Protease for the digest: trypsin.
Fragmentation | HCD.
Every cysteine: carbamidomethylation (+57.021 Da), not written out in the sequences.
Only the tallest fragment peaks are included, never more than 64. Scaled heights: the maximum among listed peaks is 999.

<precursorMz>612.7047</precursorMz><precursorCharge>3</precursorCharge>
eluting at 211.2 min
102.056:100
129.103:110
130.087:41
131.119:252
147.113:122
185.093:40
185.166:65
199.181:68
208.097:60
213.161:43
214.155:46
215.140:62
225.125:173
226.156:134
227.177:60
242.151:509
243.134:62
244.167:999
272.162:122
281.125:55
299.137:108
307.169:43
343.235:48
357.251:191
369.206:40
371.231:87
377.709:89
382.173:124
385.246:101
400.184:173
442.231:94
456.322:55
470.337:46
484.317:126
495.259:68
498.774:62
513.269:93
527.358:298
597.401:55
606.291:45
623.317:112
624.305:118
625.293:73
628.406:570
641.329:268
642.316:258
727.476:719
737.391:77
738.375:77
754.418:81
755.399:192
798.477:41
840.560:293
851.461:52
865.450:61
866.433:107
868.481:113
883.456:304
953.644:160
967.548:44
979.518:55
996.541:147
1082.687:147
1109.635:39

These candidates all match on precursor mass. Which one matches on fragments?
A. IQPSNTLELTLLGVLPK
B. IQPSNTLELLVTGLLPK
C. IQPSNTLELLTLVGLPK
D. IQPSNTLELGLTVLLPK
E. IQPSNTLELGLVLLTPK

B. b and y ion matches: 12 for A, 16 for B, 13 for C, 12 for D and 10 for E.

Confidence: confident, 99%
Fragment annotation: {"imm(E)": 102.056, "y1-H2O+": 129.103, "y1-NH3+": 130.087, "y1+": 147.113, "PS internal": 185.093, "LV-CO internal": 185.166, "LL-CO internal": 199.181, "LV internal": 213.161, "a2+": 214.155, "TL internal": 215.140, "b2-NH3+": 225.125, "y2-H2O+": 226.156, "LL internal": 227.177, "b2+": 242.151, "LE internal": 243.134, "y2+": 244.167, "TGL internal": 272.162, "PSN-H2O internal": 281.125, "PSN internal": 299.137, "y3+": 357.251, "LVTG internal": 371.231, "TGLL internal": 385.246, "PSNT internal": 400.184, "y4+": 470.337, "PSNTL internal": 513.269, "y5+": 527.358, "b6-H2O+": 623.317, "b6-NH3+": 624.305, "y6+": 628.406, "b6+": 641.329, "PSNTLE internal": 642.316, "y7+": 727.476, "b7-NH3+": 737.391, "b7+": 754.418, "y8+": 840.560, "b8-H2O+": 865.450, "b8-NH3+": 866.433, "b8+": 883.456, "y9+": 953.644, "b9-NH3+": 979.518, "b9+": 996.541, "y10+": 1082.687, "b10+": 1109.635}